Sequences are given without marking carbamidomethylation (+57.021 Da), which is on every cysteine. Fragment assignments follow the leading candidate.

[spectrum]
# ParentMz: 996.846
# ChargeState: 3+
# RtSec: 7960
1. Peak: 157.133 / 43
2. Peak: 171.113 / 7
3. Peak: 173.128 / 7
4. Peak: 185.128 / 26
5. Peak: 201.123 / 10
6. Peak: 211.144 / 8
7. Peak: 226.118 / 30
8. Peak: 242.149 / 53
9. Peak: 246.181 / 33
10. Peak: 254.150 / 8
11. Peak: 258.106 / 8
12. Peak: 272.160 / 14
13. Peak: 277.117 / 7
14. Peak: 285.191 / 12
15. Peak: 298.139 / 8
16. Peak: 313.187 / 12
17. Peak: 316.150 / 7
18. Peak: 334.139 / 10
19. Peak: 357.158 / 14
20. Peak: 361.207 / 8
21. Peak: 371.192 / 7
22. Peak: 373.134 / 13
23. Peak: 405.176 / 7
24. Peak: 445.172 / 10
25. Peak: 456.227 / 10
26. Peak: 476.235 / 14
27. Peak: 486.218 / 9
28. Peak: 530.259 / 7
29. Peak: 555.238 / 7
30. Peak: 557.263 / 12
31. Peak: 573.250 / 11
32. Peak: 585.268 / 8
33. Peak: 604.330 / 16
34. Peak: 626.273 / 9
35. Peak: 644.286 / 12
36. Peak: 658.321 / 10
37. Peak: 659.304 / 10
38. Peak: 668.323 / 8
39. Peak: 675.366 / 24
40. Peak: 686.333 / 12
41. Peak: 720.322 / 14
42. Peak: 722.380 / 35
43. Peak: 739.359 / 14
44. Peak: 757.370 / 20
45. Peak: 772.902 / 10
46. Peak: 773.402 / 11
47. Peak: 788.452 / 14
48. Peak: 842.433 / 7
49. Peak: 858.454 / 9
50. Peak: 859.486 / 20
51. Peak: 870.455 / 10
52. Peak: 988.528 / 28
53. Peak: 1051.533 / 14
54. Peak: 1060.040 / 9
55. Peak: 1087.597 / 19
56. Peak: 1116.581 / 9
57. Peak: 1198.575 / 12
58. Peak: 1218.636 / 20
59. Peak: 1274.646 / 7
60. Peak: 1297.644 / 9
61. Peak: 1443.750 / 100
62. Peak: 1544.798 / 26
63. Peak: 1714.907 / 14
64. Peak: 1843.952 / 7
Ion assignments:
- y2 +VK, 246.181
- y3 +D, 361.207
- y4 +D, 476.235
- y5 +K, 604.330
- y6 +A, 675.366
- y7 +L, 788.452
- y8 +A, 859.486
- y9 +E, 988.528
- y10 +V, 1087.597
- y11 +M, 1218.636
- y13 +PQ, 1443.750
- y13++, 722.380
- y14 +T, 1544.798
- y14++, 772.902
- y16 +GL, 1714.907
- y17 +E, 1843.952
- y19++ +QF, 1060.040
- y20++ +I, 1116.581
- b2 +AL, 185.128
- b3 +G, 242.149
- b4 +A, 313.187
- b7 +EDS, 644.286
- b8 +L, 757.370
- b9 +I, 870.455
- y19-NH3++, 1051.533
- b7-H2O, 626.273
- b8-H2O, 739.359
- a2, 157.133
- a4, 285.191
- int(LG), 171.113
- int(SL-CO), 173.128
- int(SL), 201.123
- int(PQ), 226.118
- int(GLT-H2O), 254.150
- int(GAE), 258.106
- int(GLT), 272.160
- int(FE), 277.117
- int(DSL-H2O), 298.139
- int(DSL), 316.150
- int(FEG), 334.139
- int(PQM), 357.158
- int(LGAE), 371.192
- int(GAED), 373.134
- int(QFE), 405.176
- int(PQMV), 456.227
- int(PQMVE), 585.268
- y14++ M+1, 773.402
Putative IDs:
1. ALGAEDSLIQFEGLTPQMVEALAKDDVK, 99%
Mods: none; Matched intensity: 84%; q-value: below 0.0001; Protein's organism: Ruegeria pomeroyi; Precursor neutral mass: 2987.516 Da

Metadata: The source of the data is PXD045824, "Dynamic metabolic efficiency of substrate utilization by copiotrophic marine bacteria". Species listed for the study: Alteromonas macleodii and Ruegeria pomeroyi DSS-3. Proteins were subjected to digestion with trypsin. Which instrument? Orbitrap Fusion.